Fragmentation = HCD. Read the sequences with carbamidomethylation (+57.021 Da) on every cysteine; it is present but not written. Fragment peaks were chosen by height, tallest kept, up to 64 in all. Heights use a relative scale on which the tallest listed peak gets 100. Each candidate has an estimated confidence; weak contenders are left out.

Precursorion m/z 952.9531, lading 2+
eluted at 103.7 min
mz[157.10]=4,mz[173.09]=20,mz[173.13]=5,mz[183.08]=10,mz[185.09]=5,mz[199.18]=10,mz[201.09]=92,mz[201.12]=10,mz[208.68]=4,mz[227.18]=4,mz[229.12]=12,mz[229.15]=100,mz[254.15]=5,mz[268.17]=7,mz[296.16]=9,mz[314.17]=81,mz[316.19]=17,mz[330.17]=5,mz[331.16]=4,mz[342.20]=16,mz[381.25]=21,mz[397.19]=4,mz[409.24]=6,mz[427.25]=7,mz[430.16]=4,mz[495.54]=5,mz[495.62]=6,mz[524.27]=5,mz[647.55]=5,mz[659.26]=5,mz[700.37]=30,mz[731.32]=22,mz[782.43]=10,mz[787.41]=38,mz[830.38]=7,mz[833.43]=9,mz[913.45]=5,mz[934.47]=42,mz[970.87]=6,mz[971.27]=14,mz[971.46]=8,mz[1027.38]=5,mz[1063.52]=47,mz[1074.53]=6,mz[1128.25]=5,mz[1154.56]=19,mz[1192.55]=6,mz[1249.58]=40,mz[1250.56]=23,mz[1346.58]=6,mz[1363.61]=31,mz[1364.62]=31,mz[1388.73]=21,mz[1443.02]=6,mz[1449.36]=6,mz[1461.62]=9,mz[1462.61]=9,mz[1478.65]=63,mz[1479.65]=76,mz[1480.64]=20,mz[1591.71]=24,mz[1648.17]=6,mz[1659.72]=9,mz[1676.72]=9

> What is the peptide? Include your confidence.
EALIDNGEEFSGRGNSPI
Conf.: 99%

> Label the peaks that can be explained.
y2 (229.15), b2 (201.09), b3 (314.17), y14 isotope (1479.65), y14 (1478.65), y10 (1063.52), y9 (934.47), y12 (1249.58), y8 (787.41), y13 isotope (1364.62), y13 (1363.61), y7 (700.37), y15 (1591.71), y14-NH3++ (731.32), a2 (173.09), y3 (316.19), int(LID) (342.20), int(ID) (229.12), int(LI-CO) (199.18), b2-H2O (183.08), int(ID-CO) (201.12), b3-H2O (296.16), b16 (1676.72), b16-NH3 (1659.72), y14-NH3 (1461.62), b4 (427.25), y11 (1192.55), y13-NH3 (1346.58), b4-H2O (409.24), b5-H2O (524.27), int(SP) (185.09), int(NGEE) (430.16), int(LI) (227.18), int(SP-CO) (157.10)

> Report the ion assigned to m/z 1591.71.
The peak at m/z 1591.71 is the ion y15, which here means the last 15 residues (IDNGEEFSGRGNSPI), charge 1+.

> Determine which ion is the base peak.
The ion y2 accounts for m/z 229.15: the last 2 residues (PI), charge 1+.

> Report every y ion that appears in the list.
y2, y3, y7, y8, y9, y10, y11, y12, y13, y14 and y15.

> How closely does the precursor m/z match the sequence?
The calculated value is m/z 952.9529, and the resulting error is +0.2 ppm.